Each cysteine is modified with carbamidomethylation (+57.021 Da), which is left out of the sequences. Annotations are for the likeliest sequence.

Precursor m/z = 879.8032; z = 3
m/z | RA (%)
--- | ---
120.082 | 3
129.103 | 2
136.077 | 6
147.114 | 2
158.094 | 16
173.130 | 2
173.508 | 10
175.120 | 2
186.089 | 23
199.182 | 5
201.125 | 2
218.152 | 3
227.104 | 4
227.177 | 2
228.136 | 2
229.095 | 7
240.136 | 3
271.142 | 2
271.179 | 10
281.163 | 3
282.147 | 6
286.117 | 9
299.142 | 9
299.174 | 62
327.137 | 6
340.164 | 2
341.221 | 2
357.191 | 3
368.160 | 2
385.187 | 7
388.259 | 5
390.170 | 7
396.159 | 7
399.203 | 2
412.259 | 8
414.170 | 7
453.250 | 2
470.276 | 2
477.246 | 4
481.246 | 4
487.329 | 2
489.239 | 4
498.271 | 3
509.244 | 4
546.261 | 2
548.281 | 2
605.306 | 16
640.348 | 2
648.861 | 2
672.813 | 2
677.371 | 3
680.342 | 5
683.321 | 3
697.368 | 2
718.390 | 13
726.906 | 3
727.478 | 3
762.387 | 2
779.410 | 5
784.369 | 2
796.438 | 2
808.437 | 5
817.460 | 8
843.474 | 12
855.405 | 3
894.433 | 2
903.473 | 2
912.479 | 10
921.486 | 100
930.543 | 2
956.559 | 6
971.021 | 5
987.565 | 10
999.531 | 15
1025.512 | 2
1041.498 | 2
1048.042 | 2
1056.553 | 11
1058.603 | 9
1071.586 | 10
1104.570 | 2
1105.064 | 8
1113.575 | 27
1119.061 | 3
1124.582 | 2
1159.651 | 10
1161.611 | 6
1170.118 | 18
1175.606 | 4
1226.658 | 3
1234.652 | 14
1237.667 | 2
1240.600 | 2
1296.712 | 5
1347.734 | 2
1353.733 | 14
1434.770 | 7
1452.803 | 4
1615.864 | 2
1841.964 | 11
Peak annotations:
mz,ion
175.12,y1
477.25,y5
548.28,y6
605.31,y7
718.39,y8
817.46,y9
930.54,y10
987.57,y11
1058.60,y12
1159.65,y13
1296.71,y14
648.86,y14++
1353.73,y15
677.37,y15++
1452.80,y16
726.91,y16++
1615.86,y17
808.44,y17++
1841.96,y19
921.49,y19++
971.02,y20++
999.53,y21++
1056.55,y22++
1113.58,y23++
1170.12,y24++
1226.66,y25++
186.09,b2
299.17,b3
412.26,b4
640.35,b6
697.37,b7
796.44,b8
912.48,y19-H2O++
1048.04,y22-NH3++
1104.57,y23-H2O++
1105.06,y23-NH3++
1161.61,y24-NH3++
281.16,b3-H2O
282.15,b3-NH3
680.34,b7-NH3
779.41,b8-NH3
158.09,a2
271.18,a3
199.18,int. LI-CO
227.10,int. PE
227.18,int. LI
228.14,int. IN
229.10,int. NN
271.14,int. NGV
286.12,int. NNG
341.22,int. LIN
385.19,int. NNGV
390.17,int. PEY
399.20,int. INNG
489.24,int. VPEY
546.26,int. PEYVG
683.32,int. PEYVGH
136.08,Imm-Y
Call: NALINNGVPEYVGHTAGLVIGAGGTSR
Assignment confidence: 0.99
Theoretical neutral mass: 2636.3671 Da; Precursor mass error: +7.8 ppm; Bonds covered: 21 of 26; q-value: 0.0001; Taxon: Saccharomyces cerevisiae; Measured neutral mass: 2636.388 Da; Residues whose order the peaks leave open: N1-A2, P9-E10, G23-S26

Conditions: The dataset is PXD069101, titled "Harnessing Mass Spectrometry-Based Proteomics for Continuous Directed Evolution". The material is from Saccharomyces cerevisiae. Conditions of this sample: method: nano C18 LC, Orbitrap Fusion DDA, label-free. Proteins were digested with trypsin. Ion dissociation was performed by HCD.